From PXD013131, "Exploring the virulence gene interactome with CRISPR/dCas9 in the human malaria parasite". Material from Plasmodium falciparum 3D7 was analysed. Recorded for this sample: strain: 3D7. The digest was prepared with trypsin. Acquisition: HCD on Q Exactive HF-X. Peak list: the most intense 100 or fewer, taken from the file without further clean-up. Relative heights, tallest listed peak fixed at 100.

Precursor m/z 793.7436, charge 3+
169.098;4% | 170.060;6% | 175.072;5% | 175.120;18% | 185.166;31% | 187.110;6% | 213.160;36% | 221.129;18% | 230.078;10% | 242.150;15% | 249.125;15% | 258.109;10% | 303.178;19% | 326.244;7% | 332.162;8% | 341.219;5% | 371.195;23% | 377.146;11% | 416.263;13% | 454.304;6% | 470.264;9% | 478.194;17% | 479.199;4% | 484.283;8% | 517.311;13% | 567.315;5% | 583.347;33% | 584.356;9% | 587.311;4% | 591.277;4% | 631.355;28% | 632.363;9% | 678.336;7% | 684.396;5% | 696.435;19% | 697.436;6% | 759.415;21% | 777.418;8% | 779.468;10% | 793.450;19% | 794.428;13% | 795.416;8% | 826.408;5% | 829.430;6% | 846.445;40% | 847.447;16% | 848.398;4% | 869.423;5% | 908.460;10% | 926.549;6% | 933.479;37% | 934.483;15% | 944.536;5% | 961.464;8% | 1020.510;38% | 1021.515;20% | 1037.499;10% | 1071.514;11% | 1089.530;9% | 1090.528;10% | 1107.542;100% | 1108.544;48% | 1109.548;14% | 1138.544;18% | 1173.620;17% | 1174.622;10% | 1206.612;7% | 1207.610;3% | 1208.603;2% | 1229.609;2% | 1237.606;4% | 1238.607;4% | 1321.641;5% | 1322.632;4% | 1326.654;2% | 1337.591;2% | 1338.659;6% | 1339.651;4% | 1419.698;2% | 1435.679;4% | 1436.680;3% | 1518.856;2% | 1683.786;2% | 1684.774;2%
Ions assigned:
169.098 → int. VS-H2O
175.072 → int. SS
175.120 → y1
185.166 → a2
187.110 → int. VS
213.160 → b2
221.129 → int. TF-CO
230.078 → int. ND
242.150 → int. IQ
249.125 → int. TF
258.109 → int. QE
303.178 → y2
326.244 → b3
341.219 → int. VIQ
371.195 → int. IQE
377.146 → int. FND
416.263 → y3
454.304 → b4
470.264 → int. VIQE
478.194 → int. TFND
479.199 → int. TFND isotope
517.311 → y4
583.347 → b5
584.356 → b5 isotope
631.355 → y5
632.363 → y5 isotope
696.435 → b6
697.436 → b6 isotope
759.415 → y6
779.468 → b7-H2O
846.445 → y7
847.447 → y7 isotope
933.479 → y8
934.483 → y8 isotope
1020.510 → y9
1021.515 → y9 isotope
1089.530 → y10-H2O
1090.528 → y10-H2O isotope
1107.542 → y10
1108.544 → y10 isotope
1109.548 → y10 2nd isotope
1173.620 → b10
1174.622 → b10 isotope
1206.612 → y11
1207.610 → y11 isotope
1208.603 → y11 2nd isotope
1321.641 → y12
1435.679 → y13
1436.680 → y13 isotope
1683.786 → y15
Candidate sequences: {"IVIQEITFNDVSSSSQNTLQR": "99%"}
Mods: none
Calculated mass: 2378.2078 Da
Cleavages seen: 18 of 20
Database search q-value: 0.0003
Source protein: SAP domain-containing protein, putative (PF3D7_0912500, C0H535)
Protein positions: 168-188